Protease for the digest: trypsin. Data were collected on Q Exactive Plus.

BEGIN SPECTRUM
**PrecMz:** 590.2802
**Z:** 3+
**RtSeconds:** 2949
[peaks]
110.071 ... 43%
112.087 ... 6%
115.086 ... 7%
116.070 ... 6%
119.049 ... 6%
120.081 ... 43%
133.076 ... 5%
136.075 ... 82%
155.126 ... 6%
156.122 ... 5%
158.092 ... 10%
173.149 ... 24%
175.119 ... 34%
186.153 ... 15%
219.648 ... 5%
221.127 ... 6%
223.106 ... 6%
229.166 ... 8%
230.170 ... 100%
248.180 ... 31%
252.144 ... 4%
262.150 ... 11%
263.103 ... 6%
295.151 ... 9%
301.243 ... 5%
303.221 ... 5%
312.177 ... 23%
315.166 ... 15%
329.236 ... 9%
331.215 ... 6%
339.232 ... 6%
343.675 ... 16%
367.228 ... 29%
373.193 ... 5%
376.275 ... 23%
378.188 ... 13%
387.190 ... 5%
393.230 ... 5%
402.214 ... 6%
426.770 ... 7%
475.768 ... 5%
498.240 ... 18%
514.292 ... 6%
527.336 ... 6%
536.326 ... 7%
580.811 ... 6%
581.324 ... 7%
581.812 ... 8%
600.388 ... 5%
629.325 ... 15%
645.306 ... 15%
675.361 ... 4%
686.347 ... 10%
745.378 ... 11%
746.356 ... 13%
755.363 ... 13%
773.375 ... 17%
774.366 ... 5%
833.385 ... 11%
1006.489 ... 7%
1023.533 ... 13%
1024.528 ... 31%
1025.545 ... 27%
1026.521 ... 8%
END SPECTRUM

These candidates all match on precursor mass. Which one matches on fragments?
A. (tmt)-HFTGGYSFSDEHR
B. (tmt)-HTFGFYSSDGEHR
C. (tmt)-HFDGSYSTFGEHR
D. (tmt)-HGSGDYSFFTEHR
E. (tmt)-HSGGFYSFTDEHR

C

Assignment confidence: very strong, 99%
Interpreted peaks:
175.119 y1 +R
312.177 y2 +H
498.240 y4 +GE
645.306 y5 +F
746.356 y6 +T
833.385 y7 +S
367.228 b1 +(tmt)-H
514.292 b2 +F
629.325 b3 +D
315.166 b3 2+
686.347 b4 +G
343.675 b4 2+
773.375 b5 +S
387.190 b5 2+
158.092 y1-NH3
295.151 y2-NH3
755.363 b5-H2O
378.188 b5-H2O 2+
339.232 a1
745.378 a5
263.103 internal-FD
110.071 imm. H
112.087 imm. R-NH3
120.081 imm. F
136.075 imm. Y
230.170 tag ion